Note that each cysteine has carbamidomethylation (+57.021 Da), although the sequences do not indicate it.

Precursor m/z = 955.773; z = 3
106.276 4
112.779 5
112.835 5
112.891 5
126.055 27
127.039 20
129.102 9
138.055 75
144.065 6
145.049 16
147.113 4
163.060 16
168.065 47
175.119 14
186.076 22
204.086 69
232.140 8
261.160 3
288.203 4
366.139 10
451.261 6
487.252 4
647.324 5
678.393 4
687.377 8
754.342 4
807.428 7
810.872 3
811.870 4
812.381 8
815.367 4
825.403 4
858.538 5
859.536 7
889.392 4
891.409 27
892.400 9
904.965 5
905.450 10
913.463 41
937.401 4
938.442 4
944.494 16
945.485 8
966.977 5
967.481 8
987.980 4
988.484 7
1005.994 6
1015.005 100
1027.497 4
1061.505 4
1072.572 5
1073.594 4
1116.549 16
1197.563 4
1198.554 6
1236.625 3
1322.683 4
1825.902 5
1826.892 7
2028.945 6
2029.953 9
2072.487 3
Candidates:
* FLNESYKHEQVYIR with an N-glycan of about 1038 Da, composition not settled, taking the precursor as the M+1 isotope peak	0.90
Interpreted peaks:
138.055  oxonium HexNAc fragment
144.065  oxonium HexNAc fragment
168.065  oxonium HexNAc-2H2O
175.119  y1
186.076  oxonium HexNAc-H2O
204.086  oxonium HexNAc
261.160  b2
288.203  y2
366.139  oxonium HexHexNAc
451.261  y3
678.393  y5
754.342  b6
807.428  y6
913.463  Y0++
944.494  y7
1015.005  Y1++
1116.549  Y2++
1197.563  Y3++
1322.683  y10
1825.902  Y0
1826.892  Y0 13C

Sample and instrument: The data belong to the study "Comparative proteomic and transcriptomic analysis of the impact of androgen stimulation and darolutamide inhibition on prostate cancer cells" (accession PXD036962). The biological source of the sample is Homo sapiens. Sample conditions: strain: VCaP; material: prostate cancer cell line. Digested with trypsin. The mass spectrometer used was Q Exactive Plus, with HCD as the fragmentation method.